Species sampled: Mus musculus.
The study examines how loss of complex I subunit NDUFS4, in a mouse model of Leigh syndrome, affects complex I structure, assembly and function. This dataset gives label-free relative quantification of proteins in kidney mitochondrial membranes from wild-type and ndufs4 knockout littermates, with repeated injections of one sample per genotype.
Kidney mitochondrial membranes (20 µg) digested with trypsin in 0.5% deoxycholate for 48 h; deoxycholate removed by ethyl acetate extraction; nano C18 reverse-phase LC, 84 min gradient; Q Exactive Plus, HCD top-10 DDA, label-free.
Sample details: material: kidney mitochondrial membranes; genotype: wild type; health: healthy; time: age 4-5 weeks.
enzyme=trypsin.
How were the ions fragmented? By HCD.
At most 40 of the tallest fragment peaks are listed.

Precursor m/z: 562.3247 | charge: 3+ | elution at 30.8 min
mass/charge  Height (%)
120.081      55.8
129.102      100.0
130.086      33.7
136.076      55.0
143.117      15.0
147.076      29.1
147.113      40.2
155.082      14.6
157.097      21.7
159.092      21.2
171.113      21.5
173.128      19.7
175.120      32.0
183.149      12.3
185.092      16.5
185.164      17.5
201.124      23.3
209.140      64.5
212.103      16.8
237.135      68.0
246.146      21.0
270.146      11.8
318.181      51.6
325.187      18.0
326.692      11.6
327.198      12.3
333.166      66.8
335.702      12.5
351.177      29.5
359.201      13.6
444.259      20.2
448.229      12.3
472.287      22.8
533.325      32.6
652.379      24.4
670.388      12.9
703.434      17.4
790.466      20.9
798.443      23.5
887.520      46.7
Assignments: y1 +K (147.113), y3++ +VV (173.128), y5 +ST (533.325), y7 +GI (703.434), y8 +S (790.466), y9 +P (887.520), y9++ (444.259), b3 +TTR (359.201), b4 +L (472.287), b6 +PT (670.388), b6++ (335.702), b7 +Q (798.443), y1-H2O (129.102), y1-NH3 (130.086), b2-H2O (185.092), b6-H2O (652.379), b6-H2O++ (326.692)
Potential peptides:
* TTRLPTQPSGISTVVK (very strong, 99%)
Chemical formula: C73H129N21O24
Theoretical neutral mass: 1683.9519 Da
Precursor error: +0.2 ppm
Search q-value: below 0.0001
Protein match: Low-density lipoprotein receptor-related protein 2 (Lrp2, A2ARV4)
Residues: 2631-2646
Organism: Mus musculus
Peptide ends: one end was not made by the enzyme
Order taken from the database: T1-R3, P5-T6, G10-I11, S12-T13